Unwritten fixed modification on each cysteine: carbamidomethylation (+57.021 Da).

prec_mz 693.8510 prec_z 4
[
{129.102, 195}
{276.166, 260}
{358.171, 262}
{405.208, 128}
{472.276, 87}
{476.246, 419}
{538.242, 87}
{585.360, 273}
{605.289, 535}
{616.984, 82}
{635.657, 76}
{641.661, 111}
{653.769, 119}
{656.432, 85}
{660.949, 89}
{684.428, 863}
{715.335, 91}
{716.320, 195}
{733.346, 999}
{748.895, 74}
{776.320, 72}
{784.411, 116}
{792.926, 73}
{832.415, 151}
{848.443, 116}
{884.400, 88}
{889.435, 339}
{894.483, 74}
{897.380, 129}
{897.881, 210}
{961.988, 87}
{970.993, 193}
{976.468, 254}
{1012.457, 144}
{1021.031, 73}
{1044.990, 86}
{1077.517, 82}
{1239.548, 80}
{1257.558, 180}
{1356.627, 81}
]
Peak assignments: 276.166 [y2], 405.208 [y3], 476.246 [y4], 605.289 [y5], 733.346 [y6], 832.415 [y7], 889.435 [y8], 976.468 [y9], 1077.517 [y10], 1044.990 [y19++], 472.276 [b4], 585.360 [b5], 684.428 [b6], 748.895 [b13++], 784.411 [b14++], 848.443 [b15++], 970.993 [b18++], 715.335 [y6-H2O], 716.320 [y6-NH3], 358.171 [y6-H2O++], 961.988 [b18-H2O++], 656.432 [a6]
Putative IDs:
#1 KTEIIVPEAEKEEAQTSGVQEAETR | firm
Chemical formula: C116H194N32O46 | Explained intensity: 74% | Backbone bonds with an ion: 14 of 24 | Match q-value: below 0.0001 | Source protein: EH domain-binding protein 1-like protein 1 (EHBP1L1, Q8N3D4) | Residues: 868-892 | Neutral mass: 2771.375 Da | Stretches of unproven order: K1-I4, P7-E13, T24-R25

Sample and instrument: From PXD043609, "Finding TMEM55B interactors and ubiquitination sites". The sample material stems from Homo sapiens. The proteins were cleaved with trypsin. The measurements used Orbitrap Fusion Lumos as the mass spectrometer and HCD for fragmentation.